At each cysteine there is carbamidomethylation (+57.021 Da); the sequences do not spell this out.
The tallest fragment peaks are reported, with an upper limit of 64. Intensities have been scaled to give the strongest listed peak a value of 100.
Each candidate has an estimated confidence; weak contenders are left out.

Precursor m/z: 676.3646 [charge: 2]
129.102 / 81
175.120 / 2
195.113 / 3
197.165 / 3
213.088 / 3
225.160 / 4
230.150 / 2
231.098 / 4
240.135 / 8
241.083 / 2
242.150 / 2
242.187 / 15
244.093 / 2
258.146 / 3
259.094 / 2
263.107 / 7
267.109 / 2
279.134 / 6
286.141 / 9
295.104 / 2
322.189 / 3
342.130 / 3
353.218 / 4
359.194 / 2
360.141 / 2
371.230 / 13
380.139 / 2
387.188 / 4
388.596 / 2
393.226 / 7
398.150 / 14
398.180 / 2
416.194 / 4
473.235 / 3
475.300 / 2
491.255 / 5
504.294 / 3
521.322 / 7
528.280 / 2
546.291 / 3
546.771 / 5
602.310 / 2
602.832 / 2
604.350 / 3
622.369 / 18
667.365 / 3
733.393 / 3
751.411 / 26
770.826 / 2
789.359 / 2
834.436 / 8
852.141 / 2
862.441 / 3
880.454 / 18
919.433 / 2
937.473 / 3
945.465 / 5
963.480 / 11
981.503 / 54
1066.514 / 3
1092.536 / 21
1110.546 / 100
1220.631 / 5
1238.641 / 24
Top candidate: LKETEETKARF
Estimated probability: 0.99
Could also be: -
Theoretical neutral mass: 1350.7143 Da
Backbone bonds with an ion: 9 of 10
Fragment annotation: {"y2": 322.189, "y3": 393.226, "y4": 521.322, "y5": 622.369, "y6": 751.411, "y7": 880.454, "y8": 981.503, "y8²⁺": 491.255, "y9": 1110.546, "y10": 1238.641, "b2": 242.187, "b3": 371.230, "y4-NH3": 504.294, "y7-H2O": 862.441, "y9-H2O": 1092.536, "y9-H2O²⁺": 546.771, "y10-H2O": 1220.631, "b2-NH3": 225.160, "b3-H2O": 353.218, "precursor-H2O²⁺": 667.365, "ET-H2O internal": 213.088, "TK internal": 230.150, "ET internal": 231.098, "KE-H2O internal": 240.135, "EE-H2O internal": 241.083, "KE internal": 258.146, "EE internal": 259.094, "ETE-H2O internal": 342.130, "KET internal": 359.194, "ETE internal": 360.141}

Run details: organism=Caenorhabditis elegans. Sample details: strain: syp-4::ha(ie29); gfp::cosa-1(meIs8); genotype: HA-tagged SYP-4, GFP-tagged COSA-1; material: meiotic nuclei from germline; time: young adult (48 hours after L1); medium: peptone-enriched nematode growth medium with E. coli OP50; treatment: bait: anti-HA antibody (SYP-4::HA); extract: anti-HA immunoprecipitation, in-gel digestion. Peptides were generated by digestion with chymotrypsin.